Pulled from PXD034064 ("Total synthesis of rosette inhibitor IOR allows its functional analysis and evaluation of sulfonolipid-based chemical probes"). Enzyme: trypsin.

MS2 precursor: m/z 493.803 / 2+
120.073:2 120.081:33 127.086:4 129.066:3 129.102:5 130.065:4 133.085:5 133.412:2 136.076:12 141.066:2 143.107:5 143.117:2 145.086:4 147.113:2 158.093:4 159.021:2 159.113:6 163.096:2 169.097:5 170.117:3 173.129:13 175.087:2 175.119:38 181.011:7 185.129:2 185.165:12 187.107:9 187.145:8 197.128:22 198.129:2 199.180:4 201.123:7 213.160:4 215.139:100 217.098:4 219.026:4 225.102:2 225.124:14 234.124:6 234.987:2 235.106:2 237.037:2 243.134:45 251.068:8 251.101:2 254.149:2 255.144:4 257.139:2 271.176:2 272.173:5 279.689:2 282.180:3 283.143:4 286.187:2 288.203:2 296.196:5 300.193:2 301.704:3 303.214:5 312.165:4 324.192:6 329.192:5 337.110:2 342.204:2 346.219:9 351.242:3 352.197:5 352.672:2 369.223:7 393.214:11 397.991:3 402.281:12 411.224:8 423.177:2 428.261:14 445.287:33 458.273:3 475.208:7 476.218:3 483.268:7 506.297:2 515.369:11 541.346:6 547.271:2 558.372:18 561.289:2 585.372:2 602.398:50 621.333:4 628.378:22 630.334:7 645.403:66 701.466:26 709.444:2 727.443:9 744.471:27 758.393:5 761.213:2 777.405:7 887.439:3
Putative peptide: ELVSIVK(+43.01)R, 90%
Chemical formula: C43H79N13O13
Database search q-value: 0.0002
From protein: Beta-galactosidase (GCM10007049_29730, A0A918UUV2)
Fragment annotation: 158.093 y1-NH3 | 159.113 internal VS-CO | 169.097 internal VS-H2O | 173.129 internal SI-CO | 175.119 y1 | 185.165 internal LV-CO | 187.107 internal VS | 201.123 internal SI | 213.160 internal LV | 215.139 a2 | 225.124 b2-H2O | 243.134 b2 | 271.176 y4-NH3++ | 279.689 y4++ | 282.180 internal LVS-H2O | 300.193 internal LVS | 324.192 b3-H2O | 329.192 y2-NH3 | 342.204 b3 | 346.219 y2 | 411.224 b4-H2O | 428.261 y3-NH3 | 445.287 y3 | 541.346 y4-NH3 | 558.372 y4 | 628.378 y5-NH3 | 645.403 y5 | 727.443 y6-NH3 | 744.471 y6